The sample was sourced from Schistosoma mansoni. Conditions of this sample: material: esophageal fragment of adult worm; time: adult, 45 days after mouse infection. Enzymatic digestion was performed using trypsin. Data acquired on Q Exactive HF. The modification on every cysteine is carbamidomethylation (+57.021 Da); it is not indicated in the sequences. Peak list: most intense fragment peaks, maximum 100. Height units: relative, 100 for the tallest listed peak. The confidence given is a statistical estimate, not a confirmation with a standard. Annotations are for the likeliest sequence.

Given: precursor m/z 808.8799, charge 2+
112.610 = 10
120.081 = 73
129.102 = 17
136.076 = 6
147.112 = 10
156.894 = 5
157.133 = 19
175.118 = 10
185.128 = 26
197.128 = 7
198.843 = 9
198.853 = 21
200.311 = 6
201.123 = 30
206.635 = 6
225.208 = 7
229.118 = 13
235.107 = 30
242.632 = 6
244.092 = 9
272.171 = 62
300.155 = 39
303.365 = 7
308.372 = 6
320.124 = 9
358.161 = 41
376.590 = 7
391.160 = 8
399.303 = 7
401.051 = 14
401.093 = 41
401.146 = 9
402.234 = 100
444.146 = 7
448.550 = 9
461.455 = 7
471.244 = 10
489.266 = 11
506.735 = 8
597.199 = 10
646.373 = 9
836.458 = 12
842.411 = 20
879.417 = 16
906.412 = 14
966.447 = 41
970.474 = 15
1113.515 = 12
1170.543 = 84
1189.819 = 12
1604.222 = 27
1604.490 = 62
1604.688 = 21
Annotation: 147.112: y1 +K, 402.234: y4 +PGT, 489.266: y5 +S, 879.417: y8 +NEF, 966.447: y9 +S, 1113.515: y10 +F, 1170.543: y11 +G, 185.128: b2 +LA, 300.155: b3 +D, 129.102: y1-H2O, 157.133: a2, 320.124: internal DFG, 391.160: internal NEF, 120.081: imm F
Matches:
* LADFGFSNEFSPGTK: confident
Mods: none
Molecular formula: C74H105N17O24
Monoisotopic mass: 1615.7518 Da
Precursor mass error: -4.1 ppm
Intensity explained: 43%
Residues whose order the peaks leave open: L1-A2, N8-F10, P12-T14